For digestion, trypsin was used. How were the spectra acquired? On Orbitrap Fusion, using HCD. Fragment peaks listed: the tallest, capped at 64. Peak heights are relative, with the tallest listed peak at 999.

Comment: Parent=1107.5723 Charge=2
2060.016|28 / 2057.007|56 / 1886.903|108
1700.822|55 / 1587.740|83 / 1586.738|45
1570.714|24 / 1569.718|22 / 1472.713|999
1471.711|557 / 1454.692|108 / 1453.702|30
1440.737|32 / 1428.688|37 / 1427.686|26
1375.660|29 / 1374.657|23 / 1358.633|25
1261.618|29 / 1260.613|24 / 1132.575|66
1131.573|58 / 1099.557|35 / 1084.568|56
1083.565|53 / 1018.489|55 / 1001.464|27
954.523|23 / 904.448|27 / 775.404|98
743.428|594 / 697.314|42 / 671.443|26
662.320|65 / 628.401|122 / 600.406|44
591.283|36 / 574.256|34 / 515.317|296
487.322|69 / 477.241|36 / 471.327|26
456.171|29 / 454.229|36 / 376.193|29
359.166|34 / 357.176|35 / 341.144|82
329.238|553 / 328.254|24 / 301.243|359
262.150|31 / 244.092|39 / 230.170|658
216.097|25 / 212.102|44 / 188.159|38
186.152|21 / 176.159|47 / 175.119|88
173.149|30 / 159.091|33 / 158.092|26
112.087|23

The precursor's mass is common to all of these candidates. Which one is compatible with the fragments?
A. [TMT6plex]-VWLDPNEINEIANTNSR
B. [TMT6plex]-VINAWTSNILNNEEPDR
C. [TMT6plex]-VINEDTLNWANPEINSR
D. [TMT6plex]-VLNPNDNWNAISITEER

Option A, [TMT6plex]-VWLDPNEINEIANTNSR. The b and y ions that match come to 20 for A, 4 for B, 4 for C and 2 for D.

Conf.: confident, 99%
Fragment matches: imm R-17 = 112.087 | y1-17 = 158.092 | imm W = 159.091 | y1 = 175.119 | int(PN) = 212.102 | int(NT) = 216.097 | tag ion = 230.170 | int(NE) = 244.092 | y2 = 262.150 | a1 = 301.243 | b1 = 329.238 | int(PNE) = 341.144 | int(NEI) = 357.176 | y3-17 = 359.166 | y3 = 376.193 | int(PNEI) = 454.229 | int(DPNE) = 456.171 | y4 = 477.241 | a2 = 487.322 | b2 = 515.317 | y5-17 = 574.256 | y5 = 591.283 | a3 = 600.406 | b3 = 628.401 | y6 = 662.320 | int(PNEINE) = 697.314 | b4 = 743.428 | y7 = 775.404 | y8 = 904.448 | b6 = 954.523 | y9-17 = 1001.464 | y9 = 1018.489 | b7 = 1083.565 | b7+i = 1084.568 | y10 = 1131.573 | y10+i = 1132.575 | y11 = 1260.613 | y11+i = 1261.618 | y12 = 1374.657 | y12+i = 1375.660 | y13-18 = 1453.702 | y13-17 = 1454.692 | y13 = 1471.711 | y14-17 = 1569.718 | y14-17+i = 1570.714 | y14 = 1586.738 | y14+i = 1587.740